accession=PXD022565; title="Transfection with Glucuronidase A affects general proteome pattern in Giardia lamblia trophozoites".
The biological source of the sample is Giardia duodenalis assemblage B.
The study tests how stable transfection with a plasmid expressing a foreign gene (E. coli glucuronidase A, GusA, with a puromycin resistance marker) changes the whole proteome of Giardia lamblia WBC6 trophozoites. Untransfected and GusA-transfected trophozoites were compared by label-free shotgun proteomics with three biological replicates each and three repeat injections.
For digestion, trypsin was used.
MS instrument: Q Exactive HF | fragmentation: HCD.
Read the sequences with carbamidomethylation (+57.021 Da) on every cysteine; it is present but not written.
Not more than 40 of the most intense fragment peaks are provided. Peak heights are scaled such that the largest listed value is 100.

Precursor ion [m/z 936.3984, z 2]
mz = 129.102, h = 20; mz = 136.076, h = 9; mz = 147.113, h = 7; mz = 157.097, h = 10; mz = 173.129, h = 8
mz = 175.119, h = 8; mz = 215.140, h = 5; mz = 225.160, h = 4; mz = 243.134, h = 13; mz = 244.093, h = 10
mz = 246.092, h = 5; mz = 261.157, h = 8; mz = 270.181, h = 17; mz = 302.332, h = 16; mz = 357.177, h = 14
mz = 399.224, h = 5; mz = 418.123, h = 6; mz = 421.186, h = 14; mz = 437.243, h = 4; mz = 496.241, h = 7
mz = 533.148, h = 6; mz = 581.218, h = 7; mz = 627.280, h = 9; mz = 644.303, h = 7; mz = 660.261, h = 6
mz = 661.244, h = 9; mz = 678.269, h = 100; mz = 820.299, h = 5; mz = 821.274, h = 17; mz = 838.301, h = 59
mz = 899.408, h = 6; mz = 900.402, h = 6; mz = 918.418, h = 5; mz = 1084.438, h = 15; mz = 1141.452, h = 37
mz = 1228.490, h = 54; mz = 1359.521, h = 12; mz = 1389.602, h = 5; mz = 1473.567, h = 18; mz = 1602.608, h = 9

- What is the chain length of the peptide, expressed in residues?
  Residue count: 16.

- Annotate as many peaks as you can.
  147.113 -> y1+ | 261.157 -> y2+ | 421.186 -> y3+ | 581.218 -> y4+ | 678.269 -> y5+ | 838.301 -> y6+ | 1084.438 -> y8+ | 1141.452 -> y9+ | 1228.490 -> y10+ | 1359.521 -> y11+ | 1473.567 -> y12+ | 1602.608 -> y13+ | 157.097 -> b2+ | 270.181 -> b3+ | 399.224 -> b4+ | 644.303 -> b6+ | 661.244 -> y5-NH3+ | 821.274 -> y6-NH3+ | 496.241 -> b5-NH3+ | 627.280 -> b6-NH3+ | 129.102 -> a2+ | 215.140 -> int(IE-CO) | 243.134 -> int(IE) | 244.093 -> int(EN) | 246.092 -> int(NM) | 357.177 -> int(IEN) | 418.123 -> int(CPC)

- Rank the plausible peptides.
  GVIENMSGFVCPCCNK (very strong)

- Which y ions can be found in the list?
  y1, y2, y3, y4, y5, y6, y8, y9, y10, y11, y12 and y13.

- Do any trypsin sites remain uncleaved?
  Missed cleavages: none.

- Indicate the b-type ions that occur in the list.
  b2, b3, b4 and b6.